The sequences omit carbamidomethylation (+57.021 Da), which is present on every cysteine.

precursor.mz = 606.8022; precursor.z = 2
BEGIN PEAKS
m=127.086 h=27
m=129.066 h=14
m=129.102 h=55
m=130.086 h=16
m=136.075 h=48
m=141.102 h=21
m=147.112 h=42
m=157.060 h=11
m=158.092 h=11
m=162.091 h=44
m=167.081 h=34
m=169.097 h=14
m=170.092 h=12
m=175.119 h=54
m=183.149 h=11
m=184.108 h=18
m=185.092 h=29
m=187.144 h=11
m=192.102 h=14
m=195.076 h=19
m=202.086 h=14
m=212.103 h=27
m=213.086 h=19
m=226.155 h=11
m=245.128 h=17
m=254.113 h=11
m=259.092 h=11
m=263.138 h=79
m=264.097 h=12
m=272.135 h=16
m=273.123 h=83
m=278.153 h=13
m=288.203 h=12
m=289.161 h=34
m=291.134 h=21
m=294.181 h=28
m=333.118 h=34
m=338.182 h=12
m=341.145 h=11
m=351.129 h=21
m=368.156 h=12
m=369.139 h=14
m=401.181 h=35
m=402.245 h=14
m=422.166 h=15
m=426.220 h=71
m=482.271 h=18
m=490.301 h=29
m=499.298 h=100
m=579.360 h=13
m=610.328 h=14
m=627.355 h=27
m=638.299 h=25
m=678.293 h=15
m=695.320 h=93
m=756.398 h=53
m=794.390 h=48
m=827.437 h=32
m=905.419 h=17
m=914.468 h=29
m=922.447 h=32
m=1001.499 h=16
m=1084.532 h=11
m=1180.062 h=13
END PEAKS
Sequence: [Delta:H(2)C(2)]-QGSSAEQPLGGR 0.30
Observed mass: 1211.590 Da
Ion assignments: 127.086 = a1; 158.092 = y1-NH3; 175.119 = y1; 184.108 = a2; 195.076 = b2-NH3; 212.103 = b2; 272.135 = y3-NH3; 289.161 = y3; 368.156 = b4-H2O; 369.139 = b4-NH3; 402.245 = y4; 482.271 = y5-NH3; 499.298 = y5; 610.328 = y6-NH3; 627.355 = y6; 756.398 = y7; 827.437 = y8; 914.468 = y9; 1001.499 = y10

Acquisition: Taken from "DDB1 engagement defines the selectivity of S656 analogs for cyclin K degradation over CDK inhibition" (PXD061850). The sample is from Homo sapiens. The sample: strain: OCI-AML5; material: cells. Digestion was done with trypsin. The measurements used Q Exactive HF as the mass spectrometer and HCD for fragmentation.